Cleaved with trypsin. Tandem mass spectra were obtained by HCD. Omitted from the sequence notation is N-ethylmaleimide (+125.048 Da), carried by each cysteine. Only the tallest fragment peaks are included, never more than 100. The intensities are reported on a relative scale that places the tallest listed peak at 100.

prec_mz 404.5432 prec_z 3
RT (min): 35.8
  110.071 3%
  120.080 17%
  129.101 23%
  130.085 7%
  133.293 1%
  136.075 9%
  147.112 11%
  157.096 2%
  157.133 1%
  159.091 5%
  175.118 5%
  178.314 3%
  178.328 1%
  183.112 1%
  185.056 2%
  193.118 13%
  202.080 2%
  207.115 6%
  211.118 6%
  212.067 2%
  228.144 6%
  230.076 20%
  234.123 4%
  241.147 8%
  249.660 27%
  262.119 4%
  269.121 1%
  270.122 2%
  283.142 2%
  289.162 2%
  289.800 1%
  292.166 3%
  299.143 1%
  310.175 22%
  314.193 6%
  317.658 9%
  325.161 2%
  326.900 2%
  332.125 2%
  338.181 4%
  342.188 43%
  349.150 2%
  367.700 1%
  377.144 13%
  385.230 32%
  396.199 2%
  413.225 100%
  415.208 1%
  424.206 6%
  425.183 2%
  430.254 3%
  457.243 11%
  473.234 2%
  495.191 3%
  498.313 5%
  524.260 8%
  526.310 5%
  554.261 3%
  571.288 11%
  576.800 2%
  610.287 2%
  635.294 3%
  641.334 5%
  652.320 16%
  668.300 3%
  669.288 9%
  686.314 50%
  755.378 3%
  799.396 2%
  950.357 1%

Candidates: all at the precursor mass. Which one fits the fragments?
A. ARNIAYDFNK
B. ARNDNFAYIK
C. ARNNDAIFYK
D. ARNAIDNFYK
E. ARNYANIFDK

Pick D, ARNAIDNFYK. b and y ion matches: 5 for A, 3 for B, 6 for C, 13 for D and 3 for E.

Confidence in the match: high
Annotation: immonium F at 120.080 | y1-H2O+ at 129.101 | y1-NH3+ at 130.085 | immonium Y at 136.075 | y1+ at 147.112 | int DN-CO at 202.080 | b4++ at 207.115 | b2-NH3+ at 211.118 | b2+ at 228.144 | int DN at 230.076 | int NF-CO at 234.123 | int NF at 262.119 | y2-H2O+ at 292.166 | y2+ at 310.175 | a3+ at 314.193 | b3-NH3+ at 325.161 | b3+ at 342.188 | int DNF at 377.144 | a4+ at 385.230 | b4-NH3+ at 396.199 | b4+ at 413.225 | int NFY at 425.183 | y3+ at 457.243 | a5+ at 498.313 | b5+ at 526.310 | y4-NH3+ at 554.261 | y4+ at 571.288 | b6+ at 641.334 | y5-H2O+ at 668.300 | y5-NH3+ at 669.288 | y5+ at 686.314 | b7+ at 755.378 | y6+ at 799.396